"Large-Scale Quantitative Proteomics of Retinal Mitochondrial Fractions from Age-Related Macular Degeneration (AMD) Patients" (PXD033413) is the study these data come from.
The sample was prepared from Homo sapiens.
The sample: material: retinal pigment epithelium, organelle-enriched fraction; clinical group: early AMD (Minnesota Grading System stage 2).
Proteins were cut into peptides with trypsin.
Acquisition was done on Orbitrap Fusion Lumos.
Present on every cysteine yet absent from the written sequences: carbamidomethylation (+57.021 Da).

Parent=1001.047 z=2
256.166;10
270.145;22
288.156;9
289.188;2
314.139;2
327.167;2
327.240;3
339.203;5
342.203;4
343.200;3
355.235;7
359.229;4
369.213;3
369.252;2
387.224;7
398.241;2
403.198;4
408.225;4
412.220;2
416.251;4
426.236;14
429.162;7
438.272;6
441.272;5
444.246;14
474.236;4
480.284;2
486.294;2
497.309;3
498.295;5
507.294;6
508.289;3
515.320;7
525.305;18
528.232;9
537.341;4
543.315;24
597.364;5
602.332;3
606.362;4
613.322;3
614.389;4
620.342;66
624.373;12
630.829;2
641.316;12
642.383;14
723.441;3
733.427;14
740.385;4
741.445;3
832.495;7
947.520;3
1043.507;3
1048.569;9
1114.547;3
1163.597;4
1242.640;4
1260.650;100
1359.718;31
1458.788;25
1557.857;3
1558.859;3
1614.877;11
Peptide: SSLVGVVVPDTDVLPSFAAK, 99%
Formula: C91H149N21O29 | Intensity explained: 85% | Bonds covered: 13 of 19 | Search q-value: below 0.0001 | Source protein: Long-chain-fatty-acid--CoA ligase 5 (ACSL5, Q9ULC5) | Protein's organism: Homo sapiens | Neutral mass: 2000.079 Da
Peak labels: 289.188 y3 | 620.342 y6 | 733.427 y7 | 832.495 y8 | 947.520 y9 | 1048.569 y10 | 1163.597 y11 | 1260.650 y12 | 630.829 y12++ | 1359.718 y13 | 1458.788 y14 | 1557.857 y15 | 1614.877 y16 | 288.156 b3 | 387.224 b4 | 444.246 b5 | 543.315 b6 | 642.383 b7 | 741.445 b8 | 602.332 y6-H2O | 1242.640 y12-H2O | 270.145 b3-H2O | 369.213 b4-H2O | 426.236 b5-H2O | 525.305 b6-H2O | 624.373 b7-H2O | 723.441 b8-H2O | 359.229 a4 | 416.251 a5 | 515.320 a6 | 614.389 a7 | 256.166 VGV internal | 355.235 VGVV internal | 369.252 LVGV internal | 403.198 PSFA internal | 429.162 PDTD internal | 474.236 PSFAA internal | 528.232 PDTDV internal | 641.316 PDTDVL internal | 1558.859 y15 isotope